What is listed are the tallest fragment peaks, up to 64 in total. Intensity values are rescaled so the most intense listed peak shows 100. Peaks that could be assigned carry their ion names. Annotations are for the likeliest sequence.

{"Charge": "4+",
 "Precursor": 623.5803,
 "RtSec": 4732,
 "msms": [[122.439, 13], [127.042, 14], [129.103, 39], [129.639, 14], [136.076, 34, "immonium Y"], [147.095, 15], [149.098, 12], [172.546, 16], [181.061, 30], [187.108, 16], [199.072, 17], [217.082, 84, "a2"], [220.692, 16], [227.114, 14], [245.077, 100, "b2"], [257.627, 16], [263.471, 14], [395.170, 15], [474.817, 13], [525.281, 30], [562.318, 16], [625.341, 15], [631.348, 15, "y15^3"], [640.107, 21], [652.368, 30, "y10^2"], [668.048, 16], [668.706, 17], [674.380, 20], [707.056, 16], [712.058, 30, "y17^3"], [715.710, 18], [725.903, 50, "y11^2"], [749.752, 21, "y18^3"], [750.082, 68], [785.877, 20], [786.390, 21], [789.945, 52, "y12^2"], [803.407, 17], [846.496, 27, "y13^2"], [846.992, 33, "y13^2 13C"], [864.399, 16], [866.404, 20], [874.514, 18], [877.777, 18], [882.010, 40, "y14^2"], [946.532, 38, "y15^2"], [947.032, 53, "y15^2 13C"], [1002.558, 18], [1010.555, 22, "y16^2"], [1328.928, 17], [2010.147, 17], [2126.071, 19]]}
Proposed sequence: DELNQEAIKFNRYQQLVVRQ, 90%
Modified residues: none
Molecular formula: C109H175N33O34
Calculated monoisotopic mass: 2490.2979 Da
Intensity explained: 47%
Bonds covered: 9 of 19
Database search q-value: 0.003
Neutral mass: 2490.292 Da

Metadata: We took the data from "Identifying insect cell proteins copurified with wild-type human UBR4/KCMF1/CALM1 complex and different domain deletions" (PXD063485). The sample derives from Trichoplusia ni. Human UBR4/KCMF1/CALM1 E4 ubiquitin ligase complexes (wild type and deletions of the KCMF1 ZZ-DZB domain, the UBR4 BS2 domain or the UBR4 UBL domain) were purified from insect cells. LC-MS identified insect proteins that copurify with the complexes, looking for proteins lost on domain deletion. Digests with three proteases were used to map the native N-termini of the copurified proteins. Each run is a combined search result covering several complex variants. Sample details: strain: High Five cells; material: purified recombinant human UBR4/KCMF1/CALM1 complex with copurified insect proteins; extract: HisTrap affinity and size-exclusion purification. Protease used: Asp-N. Fragmentation was carried out by HCD, with Orbitrap Exploris 480 as the instrument.